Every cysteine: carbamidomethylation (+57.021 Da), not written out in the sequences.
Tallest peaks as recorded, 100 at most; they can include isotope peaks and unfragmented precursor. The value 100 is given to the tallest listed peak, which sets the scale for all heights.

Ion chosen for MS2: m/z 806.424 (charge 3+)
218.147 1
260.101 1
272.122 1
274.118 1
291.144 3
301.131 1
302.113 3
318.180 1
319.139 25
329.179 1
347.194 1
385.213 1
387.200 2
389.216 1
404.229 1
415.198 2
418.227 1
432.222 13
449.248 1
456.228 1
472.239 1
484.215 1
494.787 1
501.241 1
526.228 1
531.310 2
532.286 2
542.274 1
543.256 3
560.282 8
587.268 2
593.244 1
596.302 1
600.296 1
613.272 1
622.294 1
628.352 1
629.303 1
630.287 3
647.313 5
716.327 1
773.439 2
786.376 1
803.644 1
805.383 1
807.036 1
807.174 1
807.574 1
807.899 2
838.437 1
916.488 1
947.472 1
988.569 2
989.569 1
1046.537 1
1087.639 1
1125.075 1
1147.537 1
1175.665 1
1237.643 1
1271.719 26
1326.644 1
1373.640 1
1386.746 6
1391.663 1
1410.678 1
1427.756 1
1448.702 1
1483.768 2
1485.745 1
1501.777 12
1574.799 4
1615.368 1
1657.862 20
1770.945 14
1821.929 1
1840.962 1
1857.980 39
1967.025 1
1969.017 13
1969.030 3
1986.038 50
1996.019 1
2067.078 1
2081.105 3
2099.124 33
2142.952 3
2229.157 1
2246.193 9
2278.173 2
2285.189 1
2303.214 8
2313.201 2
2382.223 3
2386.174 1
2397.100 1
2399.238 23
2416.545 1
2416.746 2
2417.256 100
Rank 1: NGFIQSLK[+27.9949]DDPSVSKEILAEAK, probability 0.90
Mods: formylation on K8; Calculated mass: 2416.2486 Da; Intensity explained: 83%; Bond coverage: 18 of 21; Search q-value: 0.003; Neutral mass: 2416.250 Da
Peak assignments:
mz,ion
218.147,y2
347.194,y3
418.227,y4
531.310,y5
773.439,y7
988.569,y9
494.787,y9 2+
1087.639,y10
1271.719,y12
1386.746,y13
1501.777,y14
1657.862,y15
1770.945,y16
1857.980,y17
1986.038,y18
2099.124,y19
2246.193,y20
2303.214,y21
319.139,b3
432.222,b4
560.282,b5
647.313,b6
916.488,b8
622.294,b11 2+
329.179,y3-H2O
1483.768,y14-H2O
1840.962,y17-NH3
1969.017,y18-NH3
2081.105,y19-H2O
2229.157,y20-NH3
2285.189,y21-H2O
301.131,b3-H2O
302.113,b3-NH3
415.198,b4-NH3
542.274,b5-H2O
543.256,b5-NH3
629.303,b6-H2O
630.287,b6-NH3
291.144,a3
404.229,a4
532.286,a5
2417.256,precursor
272.122,int K[+27.9949]D
318.180,int GFI
389.216,int FIQ
472.239,int SLK[+27.9949]D
989.569,y9 isotope

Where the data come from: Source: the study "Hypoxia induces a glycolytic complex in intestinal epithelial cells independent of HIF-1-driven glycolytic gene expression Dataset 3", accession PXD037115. The sample derives from Homo sapiens. Protein cleavage by trypsin. MS used: Q Exactive. Fragment peaks have been charge-reduced to 1+ wherever their charge could be determined.